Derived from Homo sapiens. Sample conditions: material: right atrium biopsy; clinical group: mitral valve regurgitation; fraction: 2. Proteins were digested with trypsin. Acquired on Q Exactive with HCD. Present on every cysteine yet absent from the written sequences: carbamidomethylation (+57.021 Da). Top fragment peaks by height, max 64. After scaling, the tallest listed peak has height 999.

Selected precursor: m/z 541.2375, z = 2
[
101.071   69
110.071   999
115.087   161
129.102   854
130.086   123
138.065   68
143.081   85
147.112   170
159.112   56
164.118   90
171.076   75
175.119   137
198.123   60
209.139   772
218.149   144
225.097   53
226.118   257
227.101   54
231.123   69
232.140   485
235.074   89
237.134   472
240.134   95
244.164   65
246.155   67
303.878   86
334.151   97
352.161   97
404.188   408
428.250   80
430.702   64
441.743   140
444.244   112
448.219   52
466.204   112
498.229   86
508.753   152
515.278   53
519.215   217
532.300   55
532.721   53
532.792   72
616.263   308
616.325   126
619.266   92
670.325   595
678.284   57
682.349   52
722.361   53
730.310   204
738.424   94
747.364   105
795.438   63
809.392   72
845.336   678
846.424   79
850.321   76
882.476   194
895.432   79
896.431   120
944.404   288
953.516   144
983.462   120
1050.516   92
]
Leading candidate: HVDNPN[+0.9840]GDGR
Match probability: 0.99
Other possibilities: n/a
Modifications: deamidation on N6 | Elemental formula: C42H64N16O18 | Calculated mass: 1080.4584 Da | Matched intensity: 48% | Cleavages seen: 8 of 9 | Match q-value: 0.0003 | Measured neutral mass: 1080.460 Da
Assignments: [(175.119, "y1"), (232.140, "y2"), (404.188, "y4"), (519.215, "y5"), (616.263, "y6"), (730.310, "y7"), (845.336, "y8"), (944.404, "y9"), (237.134, "b2"), (352.161, "b3"), (466.204, "b4"), (678.284, "b6"), (334.151, "b3-H2O"), (209.139, "a2"), (532.721, "precursor-NH3(2+)"), (110.071, "H immonium")]